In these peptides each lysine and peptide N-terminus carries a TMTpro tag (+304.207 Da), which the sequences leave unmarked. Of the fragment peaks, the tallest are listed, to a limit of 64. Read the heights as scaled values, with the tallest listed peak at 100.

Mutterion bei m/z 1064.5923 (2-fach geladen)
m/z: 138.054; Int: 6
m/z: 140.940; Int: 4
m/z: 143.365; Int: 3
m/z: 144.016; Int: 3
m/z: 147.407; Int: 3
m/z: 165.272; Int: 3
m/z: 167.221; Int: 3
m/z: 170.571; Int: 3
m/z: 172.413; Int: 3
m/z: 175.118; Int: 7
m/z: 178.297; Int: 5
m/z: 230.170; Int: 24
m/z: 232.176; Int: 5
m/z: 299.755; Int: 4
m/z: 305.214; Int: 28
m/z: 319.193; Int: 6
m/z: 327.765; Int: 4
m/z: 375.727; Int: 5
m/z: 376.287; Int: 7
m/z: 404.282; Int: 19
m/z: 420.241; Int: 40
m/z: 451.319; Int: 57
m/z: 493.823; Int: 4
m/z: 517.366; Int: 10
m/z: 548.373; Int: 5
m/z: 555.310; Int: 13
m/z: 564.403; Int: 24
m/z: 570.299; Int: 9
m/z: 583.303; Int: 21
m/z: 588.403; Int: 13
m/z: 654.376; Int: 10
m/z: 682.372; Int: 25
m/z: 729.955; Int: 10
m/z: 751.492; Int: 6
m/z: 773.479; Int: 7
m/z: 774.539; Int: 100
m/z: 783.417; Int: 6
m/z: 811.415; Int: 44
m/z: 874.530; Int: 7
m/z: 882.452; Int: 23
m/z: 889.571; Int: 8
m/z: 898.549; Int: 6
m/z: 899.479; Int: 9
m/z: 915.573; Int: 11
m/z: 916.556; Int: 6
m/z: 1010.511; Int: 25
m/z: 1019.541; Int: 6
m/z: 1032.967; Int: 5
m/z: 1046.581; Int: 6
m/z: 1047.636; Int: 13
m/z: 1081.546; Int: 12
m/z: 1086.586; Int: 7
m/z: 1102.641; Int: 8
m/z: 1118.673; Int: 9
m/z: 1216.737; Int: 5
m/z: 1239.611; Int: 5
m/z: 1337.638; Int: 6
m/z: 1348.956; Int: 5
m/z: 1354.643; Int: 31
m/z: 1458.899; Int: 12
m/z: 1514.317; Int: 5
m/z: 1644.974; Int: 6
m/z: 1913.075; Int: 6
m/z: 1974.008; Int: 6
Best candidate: DYVEAQAGTDPLLK (secure, 99%)
Elemental formula: C83[13C]14H156N18[15N]4O30
Mass error: -0.4 ppm
Bonds covered: 11 of 13
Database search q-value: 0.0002
From protein: Guanine nucleotide-binding protein G(I)/G(S)/G(O) subunit gamma-T2 (Gngt2, Q61017)
Organism: Mus musculus
Observed mass: 2127.170 Da
Peaks accounted for: y(1) (451.319), y(2) (564.403), y(4) (774.539), y(5) (889.571), y(7) (1047.636), y(8) (1118.673), b(1) (420.241), b(2) (583.303), b(3) (682.372), b(4) (811.415), b(5) (882.452), b(6) (1010.511), b(7) (1081.546), b(9) (1239.611), b(10) (1354.643), a(2) (555.310), a(3) (654.376), a(4) (783.417), intact tag (305.214)

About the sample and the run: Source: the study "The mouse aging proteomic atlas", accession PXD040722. The biological source of the sample is Mus musculus. enzyme=trypsin. The measurements were made on Orbitrap Fusion Lumos.